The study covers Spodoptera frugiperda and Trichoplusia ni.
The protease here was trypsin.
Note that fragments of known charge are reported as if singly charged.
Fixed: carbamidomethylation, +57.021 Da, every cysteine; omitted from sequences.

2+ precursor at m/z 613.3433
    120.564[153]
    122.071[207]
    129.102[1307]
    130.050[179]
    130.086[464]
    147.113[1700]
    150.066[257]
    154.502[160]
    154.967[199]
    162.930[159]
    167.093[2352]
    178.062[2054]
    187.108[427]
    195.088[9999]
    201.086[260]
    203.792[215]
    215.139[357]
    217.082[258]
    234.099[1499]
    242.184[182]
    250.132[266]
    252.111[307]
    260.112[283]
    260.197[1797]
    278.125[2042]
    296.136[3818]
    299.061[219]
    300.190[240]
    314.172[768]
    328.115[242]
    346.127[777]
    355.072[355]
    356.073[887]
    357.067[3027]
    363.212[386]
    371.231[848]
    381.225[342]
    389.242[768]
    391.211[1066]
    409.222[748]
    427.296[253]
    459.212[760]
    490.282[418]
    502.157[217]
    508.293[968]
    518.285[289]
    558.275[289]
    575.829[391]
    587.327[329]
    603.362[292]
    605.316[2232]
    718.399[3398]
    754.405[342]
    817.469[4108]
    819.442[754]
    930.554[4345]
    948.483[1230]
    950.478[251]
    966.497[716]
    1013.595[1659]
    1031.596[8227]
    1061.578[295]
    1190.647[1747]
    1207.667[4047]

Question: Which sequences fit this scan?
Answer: GHTIVLSEELK [0.99]

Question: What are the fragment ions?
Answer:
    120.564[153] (n/a)
    122.071[207] (n/a)
    129.102[1307] (y1-H2O)
    130.050[179] (n/a)
    130.086[464] (y1-NH3)
    147.113[1700] (y1)
    150.066[257] (n/a)
    154.502[160] (n/a)
    154.967[199] (n/a)
    162.930[159] (n/a)
    167.093[2352] (a2)
    178.062[2054] (n/a)
    187.108[427] (n/a)
    195.088[9999] (b2)
    201.086[260] (n/a)
    203.792[215] (n/a)
    215.139[357] (internal-TI)
    217.082[258] (internal-SE)
    234.099[1499] (n/a)
    242.184[182] (n/a)
    250.132[266] (n/a)
    252.111[307] (n/a)
    260.112[283] (n/a)
    260.197[1797] (y2)
    278.125[2042] (b3-H2O)
    296.136[3818] (b3)
    299.061[219] (n/a)
    300.190[240] (internal-VLS)
    314.172[768] (n/a)
    328.115[242] (internal-SEE-H2O)
    346.127[777] (internal-SEE)
    355.072[355] (n/a)
    356.073[887] (n/a)
    357.067[3027] (n/a)
    363.212[386] (n/a)
    371.231[848] (y3-H2O)
    381.225[342] (a4)
    389.242[768] (y3)
    391.211[1066] (b4-H2O)
    409.222[748] (b4)
    427.296[253] (internal-TIVL)
    459.212[760] (internal-LSEE)
    490.282[418] (b5-H2O)
    502.157[217] (n/a)
    508.293[968] (b5)
    518.285[289] (y4)
    558.275[289] (n/a)
    575.829[391] (y10-H2O++)
    587.327[329] (n/a)
    603.362[292] (b6-H2O)
    605.316[2232] (y5)
    718.399[3398] (y6)
    754.405[342] (n/a)
    817.469[4108] (y7)
    819.442[754] (b8-H2O)
    930.554[4345] (y8)
    948.483[1230] (b9-H2O)
    950.478[251] (n/a)
    966.497[716] (b9)
    1013.595[1659] (y9-H2O)
    1031.596[8227] (y9)
    1061.578[295] (b10-H2O)
    1190.647[1747] (n/a)
    1207.667[4047] (n/a)